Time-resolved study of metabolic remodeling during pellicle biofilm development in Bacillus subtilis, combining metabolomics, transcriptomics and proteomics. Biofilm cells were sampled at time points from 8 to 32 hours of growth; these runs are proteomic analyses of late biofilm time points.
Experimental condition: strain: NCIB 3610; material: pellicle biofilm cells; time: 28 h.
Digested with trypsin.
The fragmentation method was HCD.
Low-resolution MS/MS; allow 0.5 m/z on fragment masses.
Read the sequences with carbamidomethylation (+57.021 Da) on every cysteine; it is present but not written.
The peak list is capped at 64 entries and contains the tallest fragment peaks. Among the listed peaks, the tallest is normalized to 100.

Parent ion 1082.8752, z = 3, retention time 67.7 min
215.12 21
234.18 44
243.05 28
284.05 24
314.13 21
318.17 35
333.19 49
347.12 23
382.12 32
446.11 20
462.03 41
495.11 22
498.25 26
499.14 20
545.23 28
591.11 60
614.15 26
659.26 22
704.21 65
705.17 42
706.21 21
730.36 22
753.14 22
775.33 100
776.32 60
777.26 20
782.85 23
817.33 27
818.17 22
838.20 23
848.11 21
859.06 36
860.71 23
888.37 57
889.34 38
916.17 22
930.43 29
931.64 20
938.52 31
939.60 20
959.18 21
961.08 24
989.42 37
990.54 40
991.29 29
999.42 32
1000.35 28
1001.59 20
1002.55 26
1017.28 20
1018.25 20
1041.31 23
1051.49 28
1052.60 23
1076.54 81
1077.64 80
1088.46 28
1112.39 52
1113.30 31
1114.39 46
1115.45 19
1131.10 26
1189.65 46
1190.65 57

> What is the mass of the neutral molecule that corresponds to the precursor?
Result 3245.604 Da; calc: (m/z − 1.00728) × 3.

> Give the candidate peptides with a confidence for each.
DEHIEEYTIPFSNVIESEIALDNQIISK
Confidence in the match: very high

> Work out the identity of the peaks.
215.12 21 unknown
234.18 44 y2
243.05 28 unknown
284.05 24 unknown
314.13 21 unknown
318.17 35 unknown
333.19 49 unknown
347.12 23 y3
382.12 32 b3
446.11 20 unknown
462.03 41 unknown
495.11 22 b4
498.25 26 unknown
499.14 20 unknown
545.23 28 unknown
591.11 60 unknown
614.15 26 unknown
659.26 22 unknown
704.21 65 unknown
705.17 42 unknown
706.21 21 unknown
730.36 22 y13++
753.14 22 b6
775.33 100 unknown
776.32 60 unknown
777.26 20 unknown
782.85 23 unknown
817.33 27 y7
818.17 22 unknown
838.20 23 b14++
848.11 21 unknown
859.06 36 unknown
860.71 23 unknown
888.37 57 unknown
889.34 38 unknown
916.17 22 b7
930.43 29 y8
931.64 20 unknown
938.52 31 unknown
939.60 20 unknown
959.18 21 b16++
961.08 24 unknown
989.42 37 unknown
990.54 40 unknown
991.29 29 unknown
999.42 32 b8-H2O
1000.35 28 unknown
1001.59 20 unknown
1002.55 26 b17++
1017.28 20 b8
1018.25 20 unknown
1041.31 23 unknown
1051.49 28 unknown
1052.60 23 unknown
1076.54 81 unknown
1077.64 80 unknown
1088.46 28 unknown
1112.39 52 unknown
1113.30 31 unknown
1114.39 46 y10
1115.45 19 y10 isotope
1131.10 26 unknown
1189.65 46 unknown
1190.65 57 unknown

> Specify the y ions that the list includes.
y2, y3, y7, y8, y10 and y13.

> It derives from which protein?
SPbeta prophage-derived uncharacterized membrane protein YomJ (yomJ, O31975), residues 99 to 126.

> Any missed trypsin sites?
The peptide contains none.

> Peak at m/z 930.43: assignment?
Identity of m/z 930.43: y8 - the last 8 residues (LDNQIISK), charge 1+.